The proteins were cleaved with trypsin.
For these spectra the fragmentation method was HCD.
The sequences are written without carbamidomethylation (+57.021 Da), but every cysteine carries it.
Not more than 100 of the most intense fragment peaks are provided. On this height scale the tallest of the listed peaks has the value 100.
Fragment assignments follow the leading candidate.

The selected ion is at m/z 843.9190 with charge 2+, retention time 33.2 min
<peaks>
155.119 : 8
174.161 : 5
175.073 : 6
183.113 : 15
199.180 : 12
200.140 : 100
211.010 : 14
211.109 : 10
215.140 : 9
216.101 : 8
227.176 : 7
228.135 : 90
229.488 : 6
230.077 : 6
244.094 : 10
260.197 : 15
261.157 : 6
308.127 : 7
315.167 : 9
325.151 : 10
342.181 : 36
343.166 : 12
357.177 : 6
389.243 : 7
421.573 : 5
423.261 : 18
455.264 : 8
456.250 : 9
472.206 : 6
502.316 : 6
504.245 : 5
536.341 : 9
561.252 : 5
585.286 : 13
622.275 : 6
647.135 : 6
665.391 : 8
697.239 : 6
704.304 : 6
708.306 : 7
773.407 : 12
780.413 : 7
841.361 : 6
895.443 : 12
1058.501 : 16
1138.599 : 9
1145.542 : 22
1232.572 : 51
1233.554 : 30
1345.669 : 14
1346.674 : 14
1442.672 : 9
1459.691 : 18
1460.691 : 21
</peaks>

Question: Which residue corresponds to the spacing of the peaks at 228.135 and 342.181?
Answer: With a residue mass of 114.043, asparagine (N) matches the gap of 114.046.

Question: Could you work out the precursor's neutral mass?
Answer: That works out to 1685.823 Da: (m/z − 1.00728) × 2.

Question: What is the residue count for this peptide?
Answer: 14 residues in total.

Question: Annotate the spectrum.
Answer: y2 at 260.197 | y3 at 423.261 | y4 at 536.341 | y5 at 665.391 | y6 at 780.413 | y7 at 895.443 | y8 at 1058.501 | y9 at 1145.542 | y10 at 1232.572 | y11 at 1345.669 | y12 at 1459.691 | b2 at 228.135 | b3 at 342.181 | b4 at 455.264 | y12-NH3 at 1442.672 | b2-NH3 at 211.109 | b3-NH3 at 325.151 | a2 at 200.140 | internal-SS at 175.073 | internal-NLS at 315.167 | y11 iso1 at 1346.674 | y12 iso1 at 1460.691

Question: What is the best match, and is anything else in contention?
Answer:
1) NLNLSSYDDELYIK: 99%

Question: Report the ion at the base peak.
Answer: Ion a2 is the peak at m/z 200.140: the first 2 residues (NL), charge 1+, minus CO.